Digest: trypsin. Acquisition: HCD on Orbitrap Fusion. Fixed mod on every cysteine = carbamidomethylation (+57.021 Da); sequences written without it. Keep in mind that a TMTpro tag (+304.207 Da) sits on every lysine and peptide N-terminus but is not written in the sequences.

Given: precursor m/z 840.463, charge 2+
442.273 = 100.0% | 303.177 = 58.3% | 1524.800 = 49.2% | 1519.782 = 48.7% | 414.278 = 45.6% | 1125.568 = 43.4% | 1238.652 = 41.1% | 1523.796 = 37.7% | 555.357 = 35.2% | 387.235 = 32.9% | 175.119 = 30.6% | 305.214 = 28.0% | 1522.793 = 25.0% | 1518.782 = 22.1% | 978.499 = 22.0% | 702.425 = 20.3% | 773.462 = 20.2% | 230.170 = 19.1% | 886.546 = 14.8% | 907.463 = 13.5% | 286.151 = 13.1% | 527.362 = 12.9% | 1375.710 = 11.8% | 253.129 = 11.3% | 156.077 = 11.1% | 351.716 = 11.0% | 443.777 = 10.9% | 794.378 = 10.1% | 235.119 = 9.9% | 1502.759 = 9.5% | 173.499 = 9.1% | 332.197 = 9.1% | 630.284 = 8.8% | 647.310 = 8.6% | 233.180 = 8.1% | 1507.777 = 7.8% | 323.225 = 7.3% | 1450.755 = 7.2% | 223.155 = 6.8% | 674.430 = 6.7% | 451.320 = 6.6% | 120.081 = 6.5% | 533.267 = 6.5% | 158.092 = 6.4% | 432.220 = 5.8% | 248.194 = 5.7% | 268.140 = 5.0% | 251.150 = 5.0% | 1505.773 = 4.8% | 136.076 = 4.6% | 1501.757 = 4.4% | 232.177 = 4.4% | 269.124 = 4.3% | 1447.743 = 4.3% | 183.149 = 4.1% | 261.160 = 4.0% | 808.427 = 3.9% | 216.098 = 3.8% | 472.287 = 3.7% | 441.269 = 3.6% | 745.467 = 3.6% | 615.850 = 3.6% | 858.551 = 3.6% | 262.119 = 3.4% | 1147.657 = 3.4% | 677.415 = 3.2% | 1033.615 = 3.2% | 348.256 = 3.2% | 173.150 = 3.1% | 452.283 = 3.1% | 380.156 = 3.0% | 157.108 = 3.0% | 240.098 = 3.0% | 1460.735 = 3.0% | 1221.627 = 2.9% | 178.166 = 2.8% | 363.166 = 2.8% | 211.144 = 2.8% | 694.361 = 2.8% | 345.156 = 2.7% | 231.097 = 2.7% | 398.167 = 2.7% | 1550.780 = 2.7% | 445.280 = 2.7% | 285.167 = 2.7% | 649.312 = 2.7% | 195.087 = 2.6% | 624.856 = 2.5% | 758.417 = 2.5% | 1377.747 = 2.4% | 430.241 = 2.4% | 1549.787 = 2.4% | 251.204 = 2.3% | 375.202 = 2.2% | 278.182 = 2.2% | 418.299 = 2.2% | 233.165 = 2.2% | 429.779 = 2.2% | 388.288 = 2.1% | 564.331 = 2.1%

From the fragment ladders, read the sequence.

Precursor m/z 840.463, charge 2+, neutral mass 1678.911 Da.

y ladder from the C-terminus, baseline water + proton = 19.018:
y1 175.119: +156.101 = R
y2 303.177: +128.058 = Q
y3 432.220: +129.043 = E
y4 533.267: +101.047 = T
y5 647.310: +114.043 = N
y6 794.378: +147.068 = F
y7 907.463: +113.085 = L/I
y8 978.499: +71.036 = A
y9 1125.568: +147.069 = F
y10 1238.652: +113.084 = L/I
Interval from the last y ion to the full peptide (MH+): 441.27 = H with the terminal +304.21

b ions in order from the N-terminus, measured from a proton (1.007):
b1 442.273: +441.266 = H with the terminal +304.21
b2 555.357: +113.084 = L/I
b3 702.425: +147.068 = F
b4 773.462: +71.037 = A
b5 886.546: +113.084 = L/I
b6 1033.615: +147.069 = F
b7 1147.657: +114.042 = N
b9 1377.747: +230.090 = perhaps E + T, or M + V (order unknown)
From the last b ion up to MH+ less water: 284.16 = perhaps Q + R (order unknown)

The peptide comes out as HIFALFNTEQR, calculated mass 1678.912 Da. These steps cannot tell L from I.

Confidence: almost certain, 99%
Matched peaks: y1 (175.119), y2 (303.177), y3 (432.220), y4 (533.267), y5 (647.310), y6 (794.378), y7 (907.463), y8 (978.499), y9 (1125.568), y10 (1238.652), b1 (442.273), b2 (555.357), b3 (702.425), b4 (773.462), b5 (886.546), b5++ (443.777), b6 (1033.615), b7 (1147.657), b8++ (624.856), b9 (1377.747), y1-H2O (157.108), y1-NH3 (158.092), y2-H2O (285.167), y2-NH3 (286.151), y5-NH3 (630.284), y10-NH3 (1221.627), b8-H2O++ (615.850), a1 (414.278), a2 (527.362), a3 (674.430), a4 (745.467), a5 (858.551), internal NT (216.098), internal TE (231.097), internal IF-CO (233.165), internal IF (261.160), internal FN (262.119), internal IFA (332.197), internal FNT-H2O (345.156), internal FNT (363.166), internal LFN (375.202), internal IFAL (445.280), imm(F) (120.081), cleaved tag (305.214)